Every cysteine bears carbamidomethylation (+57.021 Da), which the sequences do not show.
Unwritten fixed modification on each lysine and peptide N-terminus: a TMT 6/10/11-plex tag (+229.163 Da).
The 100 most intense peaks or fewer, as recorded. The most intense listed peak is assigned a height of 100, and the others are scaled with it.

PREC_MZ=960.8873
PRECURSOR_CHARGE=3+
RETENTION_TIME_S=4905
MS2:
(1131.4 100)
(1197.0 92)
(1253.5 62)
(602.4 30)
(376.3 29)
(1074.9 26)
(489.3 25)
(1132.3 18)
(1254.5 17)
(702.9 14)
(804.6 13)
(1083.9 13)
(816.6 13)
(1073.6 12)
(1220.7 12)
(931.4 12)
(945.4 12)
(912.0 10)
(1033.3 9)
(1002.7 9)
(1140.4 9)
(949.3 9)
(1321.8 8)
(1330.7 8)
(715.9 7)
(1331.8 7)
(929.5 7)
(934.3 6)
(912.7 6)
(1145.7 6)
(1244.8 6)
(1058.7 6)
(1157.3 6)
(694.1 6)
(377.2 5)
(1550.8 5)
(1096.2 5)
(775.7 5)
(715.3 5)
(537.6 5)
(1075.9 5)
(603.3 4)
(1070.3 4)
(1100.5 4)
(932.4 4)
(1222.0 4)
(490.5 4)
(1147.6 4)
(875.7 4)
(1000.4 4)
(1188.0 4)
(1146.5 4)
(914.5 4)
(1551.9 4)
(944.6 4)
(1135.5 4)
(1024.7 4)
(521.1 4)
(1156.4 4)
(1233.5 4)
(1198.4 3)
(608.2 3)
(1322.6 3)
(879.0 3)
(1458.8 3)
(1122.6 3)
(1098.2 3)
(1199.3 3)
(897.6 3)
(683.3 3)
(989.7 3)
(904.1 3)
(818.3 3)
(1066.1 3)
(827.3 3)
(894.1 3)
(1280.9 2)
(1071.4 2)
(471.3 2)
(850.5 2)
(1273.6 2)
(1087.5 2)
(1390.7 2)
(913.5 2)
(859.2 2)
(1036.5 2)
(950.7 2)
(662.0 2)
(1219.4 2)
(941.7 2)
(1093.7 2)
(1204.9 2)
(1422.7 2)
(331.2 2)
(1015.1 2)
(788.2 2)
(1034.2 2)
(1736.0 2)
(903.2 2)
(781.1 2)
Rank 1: QYSPLLAAFTTQGQSELTLLLK
Certainty: secure, 99%
Modified residues: only the fixed ones
Formula: C127[13C]8H220N28[15N]2O38
Calculated mass: 2879.6414 Da
Mass error: -0.5 ppm
Share of listed intensity explained: 61%
Bond coverage: 14 of 21
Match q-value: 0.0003
Source protein: eIF5-mimic protein 2 (BZW1, Q7L1Q6)
Residues: 323-344
Order not shown by the fragments: Q1-A7, E16-L17
Fragment annotation: y1 (376.3) | y2 (489.3) | y3 (602.4) | y5 (816.6) | y7 (1058.7) | y8 (1145.7) | y11 (1458.8) | b7 (1002.7) | b8 (1073.6) | b9 (1220.7) | b10 (1321.8) | b12 (1550.8) | b13 2+ (804.6) | b14 (1736.0) | b15 2+ (912.0) | b17 2+ (1033.3) | b18 2+ (1083.9) | b19 2+ (1140.4) | b20 2+ (1197.0) | b21 2+ (1253.5) | y2-H2O (471.3) | b6-NH3 (914.5) | b11-H2O 2+ (702.9) | b19-H2O 2+ (1131.4) | y1 M+1 (377.2) | y2 M+1 (490.5) | y3 M+1 (603.3) | y8 M+1 (1146.5) | b10 M+1 (1322.6) | b12 M+1 (1551.9)

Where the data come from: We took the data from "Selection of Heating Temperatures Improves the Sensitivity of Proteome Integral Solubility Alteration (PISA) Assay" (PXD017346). The sample derives from Homo sapiens. Experimental condition: material: cell line lysate. Protease: trypsin. How were the spectra acquired? On Orbitrap Fusion, using CID. Fragments were measured at unit resolution, so match them within 0.5 m/z.